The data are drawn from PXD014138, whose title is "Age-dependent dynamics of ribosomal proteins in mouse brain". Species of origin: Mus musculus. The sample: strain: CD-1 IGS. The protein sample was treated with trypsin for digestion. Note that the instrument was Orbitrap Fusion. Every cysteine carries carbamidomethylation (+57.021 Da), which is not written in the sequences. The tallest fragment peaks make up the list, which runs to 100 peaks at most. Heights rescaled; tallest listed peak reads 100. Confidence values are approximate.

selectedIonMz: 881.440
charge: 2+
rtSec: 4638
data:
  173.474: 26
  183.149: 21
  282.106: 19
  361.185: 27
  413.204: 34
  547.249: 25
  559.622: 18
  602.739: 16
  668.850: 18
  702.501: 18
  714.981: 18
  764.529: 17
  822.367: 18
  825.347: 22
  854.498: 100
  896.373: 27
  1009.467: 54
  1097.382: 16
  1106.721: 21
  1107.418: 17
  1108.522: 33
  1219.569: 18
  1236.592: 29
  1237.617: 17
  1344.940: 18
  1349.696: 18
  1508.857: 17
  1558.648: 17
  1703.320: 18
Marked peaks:
| m/z | ion |
|---|---|
| 361.185 | y3 |
| 547.249 | y5 |
| 825.347 | y7 |
| 896.373 | y8 |
| 1009.467 | y9 |
| 1108.522 | y10 |
| 1236.592 | y11 |
| 1349.696 | y12 |
| 413.204 | b4 |
| 1219.569 | y11-NH3 |
| 282.106 | b3-H2O |
Candidate sequences: {"DSPIIQVLAYDADEGR": "99%"}
Modified residues: none; Intensity explained: 43%; Bonds covered: 8 of 15; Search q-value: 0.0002; Species: Mus musculus